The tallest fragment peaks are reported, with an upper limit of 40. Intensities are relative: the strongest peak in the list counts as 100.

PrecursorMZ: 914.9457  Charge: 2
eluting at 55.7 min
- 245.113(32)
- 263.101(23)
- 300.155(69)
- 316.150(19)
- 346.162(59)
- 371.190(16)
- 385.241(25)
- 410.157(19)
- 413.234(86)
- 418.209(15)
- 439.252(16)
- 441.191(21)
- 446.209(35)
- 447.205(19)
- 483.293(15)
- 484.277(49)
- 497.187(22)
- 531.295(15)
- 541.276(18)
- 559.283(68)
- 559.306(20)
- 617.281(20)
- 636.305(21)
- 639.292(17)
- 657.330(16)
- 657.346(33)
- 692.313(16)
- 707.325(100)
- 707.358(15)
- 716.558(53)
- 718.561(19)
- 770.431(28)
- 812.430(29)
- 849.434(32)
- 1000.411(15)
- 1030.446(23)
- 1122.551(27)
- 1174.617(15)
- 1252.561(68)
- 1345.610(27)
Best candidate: DIAIAPLDDPTPISFDE, probability 90%
Precursor error: -0.5 ppm | Intensity explained: 34% | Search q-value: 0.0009 | Source protein: Methyltransferase (CCNA_03610, A0A0H3CDJ7) | Residues: 204-220 | Precursor neutral mass: 1827.877 Da | Peptide ends: one end was not made by the enzyme | Stretches of unproven order: D1-A3, P6-T11, P12-I13, F15-E17
Peak labels: 300.16 is b3+, 385.24 is a4+, 410.16 is y3+, 413.23 is b4+, 484.28 is b5+, 497.19 is y4+, 707.33 is y6+, 1122.55 is b11+, 1345.61 is y12+

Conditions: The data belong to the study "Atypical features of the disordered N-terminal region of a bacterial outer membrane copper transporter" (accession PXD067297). Taxonomy: Caulobacter vibrioides NA1000. Sample details: strain: NA1000; medium: PYE. For digestion, trypsin was used. Acquisition was done on timsTOF Pro.